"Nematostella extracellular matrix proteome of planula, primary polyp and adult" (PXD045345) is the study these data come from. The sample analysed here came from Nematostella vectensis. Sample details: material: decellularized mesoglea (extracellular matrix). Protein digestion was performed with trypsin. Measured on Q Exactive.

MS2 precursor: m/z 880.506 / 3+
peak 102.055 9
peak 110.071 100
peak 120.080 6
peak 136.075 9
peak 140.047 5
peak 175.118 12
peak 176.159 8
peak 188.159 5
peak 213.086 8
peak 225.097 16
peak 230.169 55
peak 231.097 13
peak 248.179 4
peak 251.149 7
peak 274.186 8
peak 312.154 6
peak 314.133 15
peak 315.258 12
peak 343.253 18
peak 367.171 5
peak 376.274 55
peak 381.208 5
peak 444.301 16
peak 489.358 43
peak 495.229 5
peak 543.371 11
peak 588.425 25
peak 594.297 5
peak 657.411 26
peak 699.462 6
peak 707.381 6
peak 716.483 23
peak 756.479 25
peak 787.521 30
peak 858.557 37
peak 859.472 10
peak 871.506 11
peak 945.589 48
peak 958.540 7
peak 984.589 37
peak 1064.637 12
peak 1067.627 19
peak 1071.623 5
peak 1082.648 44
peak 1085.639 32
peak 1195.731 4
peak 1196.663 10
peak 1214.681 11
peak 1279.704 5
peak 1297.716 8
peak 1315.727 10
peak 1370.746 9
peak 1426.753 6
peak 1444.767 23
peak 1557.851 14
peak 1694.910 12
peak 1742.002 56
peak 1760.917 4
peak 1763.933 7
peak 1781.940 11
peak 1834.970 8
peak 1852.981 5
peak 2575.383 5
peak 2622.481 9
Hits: {"(+229.16)-ITVNVDLTETEIHSAAQVIK(+229.16)": "99%"}
Mods: a TMT 6/10/11-plex tag on the N-terminus and a TMT 6/10/11-plex tag on K20
Intensity explained: 81%
Backbone bonds with an ion: 19 of 19
Taxon: Nematostella vectensis
Neutral mass: 2638.496 Da
Stretches of unproven order: none
Interpreted peaks:
peak 102.055 9 (imm E)
peak 110.071 100 (imm H)
peak 120.080 6 (unassigned)
peak 136.075 9 (unassigned)
peak 140.047 5 (unassigned)
peak 175.118 12 (unassigned)
peak 176.159 8 (unassigned)
peak 188.159 5 (unassigned)
peak 213.086 8 (int(TE-H2O))
peak 225.097 16 (int(HS))
peak 230.169 55 (cleaved tag)
peak 231.097 13 (int(TE))
peak 248.179 4 (unassigned)
peak 251.149 7 (int(IH))
peak 274.186 8 (unassigned)
peak 312.154 6 (unassigned)
peak 314.133 15 (unassigned)
peak 315.258 12 (a1)
peak 343.253 18 (b1)
peak 367.171 5 (int(HSAA))
peak 376.274 55 (y1)
peak 381.208 5 (unassigned)
peak 444.301 16 (b2)
peak 489.358 43 (y2)
peak 495.229 5 (unassigned)
peak 543.371 11 (b3)
peak 588.425 25 (y3)
peak 594.297 5 (unassigned)
peak 657.411 26 (b4)
peak 699.462 6 (y4-NH3)
peak 707.381 6 (unassigned)
peak 716.483 23 (y4)
peak 756.479 25 (b5)
peak 787.521 30 (y5)
peak 858.557 37 (y6)
peak 859.472 10 (unassigned)
peak 871.506 11 (b6)
peak 945.589 48 (y7)
peak 958.540 7 (unassigned)
peak 984.589 37 (b7)
peak 1064.637 12 (y8-H2O)
peak 1067.627 19 (b8-H2O)
peak 1071.623 5 (unassigned)
peak 1082.648 44 (y8)
peak 1085.639 32 (b8)
peak 1195.731 4 (y9)
peak 1196.663 10 (b9-H2O)
peak 1214.681 11 (b9)
peak 1279.704 5 (unassigned)
peak 1297.716 8 (b10-H2O)
peak 1315.727 10 (b10)
peak 1370.746 9 (unassigned)
peak 1426.753 6 (b11-H2O)
peak 1444.767 23 (b11)
peak 1557.851 14 (b12)
peak 1694.910 12 (b13)
peak 1742.002 56 (unassigned)
peak 1760.917 4 (unassigned)
peak 1763.933 7 (b14-H2O)
peak 1781.940 11 (b14)
peak 1834.970 8 (b15-H2O)
peak 1852.981 5 (b15)
peak 2575.383 5 (unassigned)
peak 2622.481 9 (unassigned)